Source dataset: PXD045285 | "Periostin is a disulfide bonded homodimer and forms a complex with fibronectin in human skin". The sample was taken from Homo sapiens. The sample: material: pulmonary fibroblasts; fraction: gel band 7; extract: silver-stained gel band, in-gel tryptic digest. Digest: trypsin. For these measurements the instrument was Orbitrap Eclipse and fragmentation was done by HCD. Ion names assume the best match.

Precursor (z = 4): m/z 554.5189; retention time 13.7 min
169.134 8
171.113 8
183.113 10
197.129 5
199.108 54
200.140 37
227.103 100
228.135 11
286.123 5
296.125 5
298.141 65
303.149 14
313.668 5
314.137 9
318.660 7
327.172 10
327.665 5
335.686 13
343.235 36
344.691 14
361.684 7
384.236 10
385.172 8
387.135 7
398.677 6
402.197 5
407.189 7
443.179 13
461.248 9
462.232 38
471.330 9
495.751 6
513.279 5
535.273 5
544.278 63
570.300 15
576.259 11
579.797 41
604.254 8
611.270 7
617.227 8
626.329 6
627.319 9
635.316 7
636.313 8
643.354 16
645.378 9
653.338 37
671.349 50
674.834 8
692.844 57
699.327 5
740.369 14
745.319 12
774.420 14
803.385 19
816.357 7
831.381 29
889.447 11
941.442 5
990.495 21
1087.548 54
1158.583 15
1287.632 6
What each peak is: y(3) at 343.24; y(4) at 471.33; y(5) at 645.38; y(6) at 774.42; y(7) at 889.45; y(8) at 990.50; y(8) 2+ at 495.75; y(9) at 1087.55; y(9) 2+ at 544.28; y(10) at 1158.58; y(10) 2+ at 579.80; y(11) at 1287.63; y(12) 2+ at 692.84; y(12) 3+ at 462.23; b(2) at 228.14; b(3) at 384.24; b(4) at 513.28; b(5) at 570.30; b(6) at 671.35; b(7) at 831.38; y(9)-H2O 2+ at 535.27; y(11)-H2O 2+ at 635.32; b(6)-H2O at 653.34; b(6)-H2O 2+ at 327.17; b(6)-NH3 2+ at 327.67; b(7)-H2O 2+ at 407.19; a(2) at 200.14; a(6) at 643.35; a(7) at 803.39; internal-PV-CO at 169.13; internal-PT-CO at 171.11; internal-PV at 197.13; internal-PT at 199.11; internal-PE at 227.10; internal-PTD-H2O at 296.13; internal-PEA at 298.14; internal-C(+71.04)K at 303.15; internal-PTD at 314.14; internal-APTD at 385.17; internal-C(+57.02)PE at 387.14; internal-PTDE at 443.18; internal-PEAPTD at 611.27; internal-PTDEC(+71.04) at 617.23; internal-PTDEC(+71.04)K at 745.32
Possible identities:
1. NLREGTC(+57.02)PEAPTDEC(+71.04)KPVK (fairly high)
PTMs: carbamidomethylation on C7 and propionamide on C15
Elemental formula: C91H151N27O33S2
Precursor mass error: +2.5 ppm
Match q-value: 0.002
Stretches of unproven order: N1-L2, P17-K19